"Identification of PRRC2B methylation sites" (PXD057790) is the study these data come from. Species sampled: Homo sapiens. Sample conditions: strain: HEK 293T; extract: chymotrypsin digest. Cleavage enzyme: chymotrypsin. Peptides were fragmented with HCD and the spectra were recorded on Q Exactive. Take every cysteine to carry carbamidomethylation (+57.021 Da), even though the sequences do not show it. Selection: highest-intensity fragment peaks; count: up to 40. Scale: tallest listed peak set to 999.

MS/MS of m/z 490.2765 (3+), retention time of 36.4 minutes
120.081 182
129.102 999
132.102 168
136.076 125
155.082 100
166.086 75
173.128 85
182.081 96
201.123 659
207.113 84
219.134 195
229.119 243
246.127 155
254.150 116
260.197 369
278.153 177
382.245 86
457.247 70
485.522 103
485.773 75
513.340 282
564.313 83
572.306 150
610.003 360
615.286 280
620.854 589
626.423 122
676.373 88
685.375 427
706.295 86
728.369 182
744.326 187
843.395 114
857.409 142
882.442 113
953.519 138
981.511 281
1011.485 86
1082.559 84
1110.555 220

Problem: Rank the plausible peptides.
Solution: VEGGRTQDLPGVKL
ID confidence: 0.99
Could also be: none close

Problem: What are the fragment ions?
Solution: 132.102 = y1, 155.082 = int(PG), 201.123 = a2, 229.119 = b2, 254.150 = int(PGV), 260.197 = y2, 382.245 = int(PGVK), 513.340 = y5, 620.854 = y12++, 626.423 = y6, 676.373 = y13-H2O++, 685.375 = y13++, 728.369 = b7, 843.395 = b8, 1082.559 = a11, 1110.555 = b11

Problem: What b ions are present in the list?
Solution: b2, b7, b8 and b11.

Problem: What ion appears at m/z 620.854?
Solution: The peak at m/z 620.854 belongs to y12++, i.e. the last 12 residues (GGRTQDLPGVKL), charge 2+.

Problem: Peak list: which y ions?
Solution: y1, y2, y5, y6, y12 and y13.